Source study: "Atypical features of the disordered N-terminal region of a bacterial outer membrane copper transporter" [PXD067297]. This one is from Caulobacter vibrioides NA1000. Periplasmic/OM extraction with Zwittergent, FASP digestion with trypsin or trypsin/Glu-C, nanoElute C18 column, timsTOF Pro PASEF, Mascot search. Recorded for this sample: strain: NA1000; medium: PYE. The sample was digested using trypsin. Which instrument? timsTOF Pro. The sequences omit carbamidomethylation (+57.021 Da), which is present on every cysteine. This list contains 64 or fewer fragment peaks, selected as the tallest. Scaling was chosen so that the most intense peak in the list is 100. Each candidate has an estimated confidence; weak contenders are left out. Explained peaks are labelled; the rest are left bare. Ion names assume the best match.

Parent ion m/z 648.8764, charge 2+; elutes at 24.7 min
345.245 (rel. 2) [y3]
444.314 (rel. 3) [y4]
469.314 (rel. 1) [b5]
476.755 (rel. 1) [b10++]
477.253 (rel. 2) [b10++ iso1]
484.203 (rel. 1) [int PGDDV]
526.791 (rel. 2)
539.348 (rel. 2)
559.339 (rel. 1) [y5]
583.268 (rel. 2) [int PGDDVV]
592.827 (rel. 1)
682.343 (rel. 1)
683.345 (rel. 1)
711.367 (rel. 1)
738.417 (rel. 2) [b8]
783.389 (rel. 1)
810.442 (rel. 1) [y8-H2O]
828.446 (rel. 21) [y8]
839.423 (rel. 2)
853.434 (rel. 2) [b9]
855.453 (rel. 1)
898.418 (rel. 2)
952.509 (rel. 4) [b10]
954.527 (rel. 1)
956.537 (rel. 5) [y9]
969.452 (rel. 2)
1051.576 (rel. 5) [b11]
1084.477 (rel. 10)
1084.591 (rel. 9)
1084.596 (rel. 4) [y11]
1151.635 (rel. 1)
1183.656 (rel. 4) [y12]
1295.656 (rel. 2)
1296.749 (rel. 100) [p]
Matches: {"LVGAKPGDDVVVK": "99%"}
Modifications: none | Monoisotopic mass: 1295.7449 Da | Explained intensity: 80% | Cleavages seen: 8 of 12 | Species: Caulobacter vibrioides | Residues whose order the peaks leave open: G3-A4, P6-D8, V12-K13